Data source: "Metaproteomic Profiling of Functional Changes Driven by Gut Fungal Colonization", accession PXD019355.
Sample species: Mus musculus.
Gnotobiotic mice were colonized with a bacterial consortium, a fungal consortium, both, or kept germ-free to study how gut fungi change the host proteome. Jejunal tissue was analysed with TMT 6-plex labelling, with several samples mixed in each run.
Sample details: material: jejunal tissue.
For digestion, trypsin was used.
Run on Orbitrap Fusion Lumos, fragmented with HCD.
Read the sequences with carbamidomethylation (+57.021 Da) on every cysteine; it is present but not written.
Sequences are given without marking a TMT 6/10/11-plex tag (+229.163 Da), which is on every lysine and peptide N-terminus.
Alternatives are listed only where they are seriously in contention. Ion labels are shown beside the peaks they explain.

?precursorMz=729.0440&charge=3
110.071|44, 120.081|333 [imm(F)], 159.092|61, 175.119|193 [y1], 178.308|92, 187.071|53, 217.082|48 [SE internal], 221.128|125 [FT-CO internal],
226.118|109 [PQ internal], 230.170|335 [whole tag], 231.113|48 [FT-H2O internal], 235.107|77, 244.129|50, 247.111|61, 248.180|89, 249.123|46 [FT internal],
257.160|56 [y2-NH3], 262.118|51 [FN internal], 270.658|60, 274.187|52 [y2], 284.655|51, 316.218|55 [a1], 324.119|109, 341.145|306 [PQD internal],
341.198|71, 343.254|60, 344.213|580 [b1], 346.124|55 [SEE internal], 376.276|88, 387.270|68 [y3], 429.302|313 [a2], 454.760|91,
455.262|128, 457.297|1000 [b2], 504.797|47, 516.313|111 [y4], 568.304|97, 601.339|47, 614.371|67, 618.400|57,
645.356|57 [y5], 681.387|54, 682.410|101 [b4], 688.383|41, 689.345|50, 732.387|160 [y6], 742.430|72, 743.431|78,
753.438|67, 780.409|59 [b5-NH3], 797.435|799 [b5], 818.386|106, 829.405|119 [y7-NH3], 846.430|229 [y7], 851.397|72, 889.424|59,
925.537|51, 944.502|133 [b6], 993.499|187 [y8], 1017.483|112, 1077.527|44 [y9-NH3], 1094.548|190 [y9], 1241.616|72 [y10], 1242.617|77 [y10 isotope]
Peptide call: NIPQDFFTFNSEEIVR [99%]
Calculated monoisotopic mass: 2184.1054 Da
Precursor mass error: +2.2 ppm
From protein: Ectonucleotide pyrophosphatase/phosphodiesterase family member 3 (Enpp3, Q6DYE8)
Residues whose order the peaks leave open: P3-Q4